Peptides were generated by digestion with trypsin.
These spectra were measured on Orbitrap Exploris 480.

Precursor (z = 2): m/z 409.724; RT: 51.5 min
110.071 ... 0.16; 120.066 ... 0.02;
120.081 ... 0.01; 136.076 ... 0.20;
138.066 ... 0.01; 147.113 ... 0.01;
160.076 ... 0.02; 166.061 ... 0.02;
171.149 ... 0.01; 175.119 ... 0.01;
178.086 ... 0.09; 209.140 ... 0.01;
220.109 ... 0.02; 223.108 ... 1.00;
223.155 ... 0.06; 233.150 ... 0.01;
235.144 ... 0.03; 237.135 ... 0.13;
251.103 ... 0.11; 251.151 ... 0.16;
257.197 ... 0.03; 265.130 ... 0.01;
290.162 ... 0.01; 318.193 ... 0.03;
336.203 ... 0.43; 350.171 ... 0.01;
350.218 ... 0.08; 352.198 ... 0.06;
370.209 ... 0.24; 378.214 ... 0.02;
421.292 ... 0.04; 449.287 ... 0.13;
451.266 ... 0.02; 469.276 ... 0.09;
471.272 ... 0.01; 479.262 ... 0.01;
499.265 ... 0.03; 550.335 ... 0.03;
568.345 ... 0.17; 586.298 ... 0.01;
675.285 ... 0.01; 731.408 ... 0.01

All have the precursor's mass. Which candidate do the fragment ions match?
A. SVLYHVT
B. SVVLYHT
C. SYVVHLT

Which one? C, SYVVHLT. Match counts for b and y ions: 2 for A, 2 for B and 10 for C.

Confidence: secure, 99%
Fragment matches:
ion	m/z
immonium H	110.071
y1	120.066
immonium Y	136.076
int(VH-CO)	209.140
a2	223.108
int(HL-CO)	223.155
y2	233.150
y4++	235.144
int(VH)	237.135
b2	251.103
int(HL)	251.151
int(VVH)	336.203
b3	350.171
int(VHL)	350.218
y3-H2O	352.198
y3	370.209
int(VVHL)	449.287
y4-H2O	451.266
y4	469.276
int(YVVH)	499.265
y5-H2O	550.335
y5	568.345
b5	586.298
y6	731.408